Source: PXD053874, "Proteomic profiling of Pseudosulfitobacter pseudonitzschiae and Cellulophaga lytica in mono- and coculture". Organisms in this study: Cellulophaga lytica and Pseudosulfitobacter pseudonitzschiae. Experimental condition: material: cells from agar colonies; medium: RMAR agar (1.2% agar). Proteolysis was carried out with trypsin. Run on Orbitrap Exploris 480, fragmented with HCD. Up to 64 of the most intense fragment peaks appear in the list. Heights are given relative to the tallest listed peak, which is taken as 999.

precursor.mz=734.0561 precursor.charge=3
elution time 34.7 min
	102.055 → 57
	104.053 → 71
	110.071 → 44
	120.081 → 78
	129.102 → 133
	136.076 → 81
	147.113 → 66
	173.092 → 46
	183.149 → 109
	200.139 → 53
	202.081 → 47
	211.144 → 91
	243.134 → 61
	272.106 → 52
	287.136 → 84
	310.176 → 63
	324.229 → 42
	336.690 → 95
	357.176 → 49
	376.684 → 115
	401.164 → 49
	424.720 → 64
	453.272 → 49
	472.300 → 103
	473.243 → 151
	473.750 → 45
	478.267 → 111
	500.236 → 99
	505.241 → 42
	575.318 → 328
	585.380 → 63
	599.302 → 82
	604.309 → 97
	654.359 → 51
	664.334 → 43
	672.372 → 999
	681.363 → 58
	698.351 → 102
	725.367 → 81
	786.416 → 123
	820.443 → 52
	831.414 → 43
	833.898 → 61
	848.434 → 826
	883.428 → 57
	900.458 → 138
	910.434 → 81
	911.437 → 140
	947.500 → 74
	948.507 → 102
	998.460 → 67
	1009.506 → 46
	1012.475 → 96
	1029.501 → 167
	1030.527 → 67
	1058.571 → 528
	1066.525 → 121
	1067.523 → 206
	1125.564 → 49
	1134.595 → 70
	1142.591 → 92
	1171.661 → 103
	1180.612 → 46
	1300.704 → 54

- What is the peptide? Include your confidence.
  KFNDVMLPIIENNPPPAYK
Probability correct: 99%

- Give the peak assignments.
  imm(E) 102.055 | imm(M) 104.053 | imm(F) 120.081 | y1-H2O 129.102 | imm(Y) 136.076 | y1 147.113 | internal LP-CO 183.149 | internal LP 211.144 | internal IE 243.134 | y2 310.176 | internal LPI 324.229 | y6++ 336.690 | internal IEN 357.176 | b7++ 424.720 | internal PIIE 453.272 | b8++ 473.243 | y4 478.267 | b4 505.241 | y5 575.318 | b5 604.309 | y6 672.372 | y7 786.416 | a7 820.443 | b7-NH3 831.414 | b7 848.434 | y8-NH3 883.428 | y8 900.458 | y9-NH3 1012.475 | y9 1029.501 | b9 1058.571 | y10-NH3 1125.564 | y10 1142.591 | b10 1171.661 | b11 1300.704